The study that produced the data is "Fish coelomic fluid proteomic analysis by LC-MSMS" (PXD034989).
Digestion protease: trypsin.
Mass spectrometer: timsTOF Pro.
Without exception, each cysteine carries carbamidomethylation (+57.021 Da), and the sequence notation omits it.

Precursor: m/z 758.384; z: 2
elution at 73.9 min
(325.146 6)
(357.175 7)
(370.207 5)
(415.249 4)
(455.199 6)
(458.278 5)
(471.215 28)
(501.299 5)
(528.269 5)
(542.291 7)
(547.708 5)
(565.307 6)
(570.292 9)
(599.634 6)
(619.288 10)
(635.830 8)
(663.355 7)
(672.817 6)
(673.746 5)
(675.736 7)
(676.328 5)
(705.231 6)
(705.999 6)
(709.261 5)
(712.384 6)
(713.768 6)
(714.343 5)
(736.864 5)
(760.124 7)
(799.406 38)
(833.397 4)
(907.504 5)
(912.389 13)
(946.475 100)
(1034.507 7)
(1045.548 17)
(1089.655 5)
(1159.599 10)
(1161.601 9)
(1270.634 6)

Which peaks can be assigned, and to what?
b3 357.175; b4 471.215; a5 542.291; y4 565.307; b5 570.292; y5 712.384; y6 799.406; y7 946.475; y8 1045.548; y9 1159.599; y10-NH3 1270.634

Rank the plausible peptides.
VEQNVFSFYLNR
Probability correct: 99%

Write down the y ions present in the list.
y4, y5, y6, y7, y8 and y9.

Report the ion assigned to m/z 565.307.
The peak at m/z 565.307 comes from y4, that is, the last 4 residues (YLNR), charge 1+.